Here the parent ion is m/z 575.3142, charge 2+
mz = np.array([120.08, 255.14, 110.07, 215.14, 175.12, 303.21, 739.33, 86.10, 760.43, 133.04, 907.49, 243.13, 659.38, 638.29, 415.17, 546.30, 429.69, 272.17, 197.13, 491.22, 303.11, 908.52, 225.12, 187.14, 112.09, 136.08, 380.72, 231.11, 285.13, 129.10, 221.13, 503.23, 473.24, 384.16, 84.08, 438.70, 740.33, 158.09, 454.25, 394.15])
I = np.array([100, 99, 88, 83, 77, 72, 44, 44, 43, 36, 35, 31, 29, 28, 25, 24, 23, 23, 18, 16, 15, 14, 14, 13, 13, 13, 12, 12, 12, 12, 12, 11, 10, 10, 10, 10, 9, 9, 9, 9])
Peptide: ELFTLQDKR
Confidence: secure, 99%
Elemental formula: C51H84N14O16
Calculated mass: 1148.6190 Da
Precursor mass error: -4.5 ppm
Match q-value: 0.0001
Protein match: DUF4340 domain-containing protein (NITMOv2_1172, A0A0K2G9H5)
Taxon: Nitrospira moscoviensis
Residues whose order the peaks leave open: E1-L2, Q6-D7
Peaks accounted for: 175.12 [y1 +R]; 303.21 [y2 +K]; 546.30 [y4 +QD]; 659.38 [y5 +L]; 760.43 [y6 +T]; 380.72 [y6²⁺]; 907.49 [y7 +F]; 454.25 [y7²⁺]; 243.13 [b2 +EL]; 158.09 [y1-NH3]; 225.12 [b2-H2O]; 473.24 [b4-H2O]; 215.14 [a2]; 84.08 [imm K-NH3]; 86.10 [imm L/I]; 112.09 [imm R-NH3]; 120.08 [imm F]

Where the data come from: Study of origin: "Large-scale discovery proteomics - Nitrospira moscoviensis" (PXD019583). The sample originates from Nitrospira moscoviensis. Sample details: run type: fraction series; strain: M-1; genome: NZ_CP011801.1; material: cells; medium: NOB mineral salts medium with nitrite; setting: membrane bioreactor, steady state; extract: soluble protein fraction, high pH reversed-phase fractionated; fraction: high pH fraction 4. The proteins were cleaved with trypsin. MS used: Q Exactive.